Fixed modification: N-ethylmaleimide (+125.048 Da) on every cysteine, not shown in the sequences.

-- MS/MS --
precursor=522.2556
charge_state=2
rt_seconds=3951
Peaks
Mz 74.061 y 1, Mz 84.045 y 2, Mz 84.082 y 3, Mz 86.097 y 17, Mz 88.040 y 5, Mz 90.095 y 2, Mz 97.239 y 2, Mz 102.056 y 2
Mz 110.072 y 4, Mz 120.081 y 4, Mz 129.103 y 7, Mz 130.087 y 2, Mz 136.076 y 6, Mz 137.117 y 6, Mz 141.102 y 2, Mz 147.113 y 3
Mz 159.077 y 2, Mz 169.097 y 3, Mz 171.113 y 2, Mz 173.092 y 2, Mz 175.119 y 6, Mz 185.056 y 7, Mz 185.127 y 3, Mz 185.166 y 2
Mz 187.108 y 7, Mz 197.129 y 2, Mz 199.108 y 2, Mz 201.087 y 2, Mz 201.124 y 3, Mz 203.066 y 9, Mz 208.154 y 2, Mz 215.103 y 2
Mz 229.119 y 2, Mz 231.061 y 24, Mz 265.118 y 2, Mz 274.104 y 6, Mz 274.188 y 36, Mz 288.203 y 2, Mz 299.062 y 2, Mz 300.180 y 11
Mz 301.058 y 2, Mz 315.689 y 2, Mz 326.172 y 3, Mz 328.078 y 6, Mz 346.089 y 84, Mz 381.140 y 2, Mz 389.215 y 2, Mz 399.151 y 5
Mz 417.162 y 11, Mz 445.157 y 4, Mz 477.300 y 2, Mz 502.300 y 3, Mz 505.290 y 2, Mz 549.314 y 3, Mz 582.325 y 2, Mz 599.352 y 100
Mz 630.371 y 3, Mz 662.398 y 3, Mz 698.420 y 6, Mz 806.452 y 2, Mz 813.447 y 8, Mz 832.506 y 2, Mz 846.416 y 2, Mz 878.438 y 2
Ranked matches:
#1 DDDVPLDVR (confidence 99%)
Modified residues: none
Formula: C43H70N12O18
Theoretical neutral mass: 1042.4931 Da
Matched intensity: 76%
Cleavages seen: 7 of 8
Observed mass: 1042.497 Da
Stretches of unproven order: none
Interpreted peaks:
86.097,imm. L/I
88.040,a1
175.119,y1
187.108,DV-CO internal
197.129,VP internal
201.124,LD-CO internal
203.066,a2
215.103,DV internal
229.119,LD internal
231.061,b2
274.188,y2
300.180,y5²⁺
326.172,PLD internal
328.078,b3-H2O
346.089,b3
389.215,y3
417.162,a4
445.157,b4
502.300,y4
582.325,y5-NH3
599.352,y5
698.420,y6
813.447,y7

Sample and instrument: The analysed material came from Drosophila melanogaster. Conditions of this sample: strain: S2R+; material: cells; silac mix: Hakai knockdown (heavy) vs lacZ control knockdown (light), forward. Proteolysis: trypsin. Spectra were recorded on Q Exactive Plus using HCD fragmentation.